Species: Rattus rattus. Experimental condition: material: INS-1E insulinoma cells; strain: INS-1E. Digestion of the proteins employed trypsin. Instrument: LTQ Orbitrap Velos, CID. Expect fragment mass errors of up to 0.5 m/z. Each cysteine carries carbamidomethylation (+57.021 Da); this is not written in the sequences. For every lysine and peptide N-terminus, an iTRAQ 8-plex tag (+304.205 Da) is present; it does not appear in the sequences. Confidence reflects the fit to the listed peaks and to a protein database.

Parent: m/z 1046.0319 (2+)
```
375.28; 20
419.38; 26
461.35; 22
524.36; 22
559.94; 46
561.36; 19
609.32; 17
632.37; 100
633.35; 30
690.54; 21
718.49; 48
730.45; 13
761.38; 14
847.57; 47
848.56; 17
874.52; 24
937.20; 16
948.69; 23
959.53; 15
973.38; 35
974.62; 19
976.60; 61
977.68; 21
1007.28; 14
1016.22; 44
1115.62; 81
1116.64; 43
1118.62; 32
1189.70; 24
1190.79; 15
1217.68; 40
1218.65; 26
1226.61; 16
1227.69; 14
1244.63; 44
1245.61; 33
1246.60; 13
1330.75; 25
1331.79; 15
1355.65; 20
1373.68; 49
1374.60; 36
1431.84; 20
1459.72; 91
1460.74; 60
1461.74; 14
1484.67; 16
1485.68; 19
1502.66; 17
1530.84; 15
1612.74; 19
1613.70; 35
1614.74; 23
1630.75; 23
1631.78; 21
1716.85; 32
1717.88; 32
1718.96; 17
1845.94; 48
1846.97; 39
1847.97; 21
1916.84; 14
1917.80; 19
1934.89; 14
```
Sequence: RQEEEAAVLEAGEEAR
Probability: 99%
Molecular formula: C79[13C]7H143N26[15N]O33
Monoisotopic mass: 2090.0547 Da
Intensity explained: 81%
Cleavages seen: 13 of 15
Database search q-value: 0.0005
Protein match: Myosin heavy chain 14 (Myh14, A0A8I6A9A3)
Protein positions: 1441-1456
Fragment matches:
y3	375.28
b1	461.35
a2 or y5	561.36
b8^2+	609.32
y6	632.37
y6 iso1	633.35
a3	690.54
b3	718.49
b10^2+	730.45
y7	761.38
b4	847.57
b4 iso1	848.56
y8	874.52
b5-NH3	959.53
y9	973.38
b5	976.60
b5 iso1	977.68
y11	1115.62
y11 iso1	1116.64
b7	1118.62
a8	1189.70
b8	1217.68
b8 iso1	1218.65
y12-H2O	1226.61
y12-H2O iso1	1227.69
y12	1244.63
y12 iso1	1245.61
b9	1330.75
b9 iso1	1331.79
y13-H2O	1355.65
y13	1373.68
y13 iso1	1374.60
a10	1431.84
b10	1459.72
b10 iso1	1460.74
y14-H2O	1484.67
y14-NH3	1485.68
y14	1502.66
b11	1530.84
y15-H2O	1612.74
y15	1630.75
y15 iso1	1631.78
b13	1716.85
b13 iso1	1717.88
b14	1845.94
b14 iso1	1846.97
b15	1916.84
b15 iso1	1917.80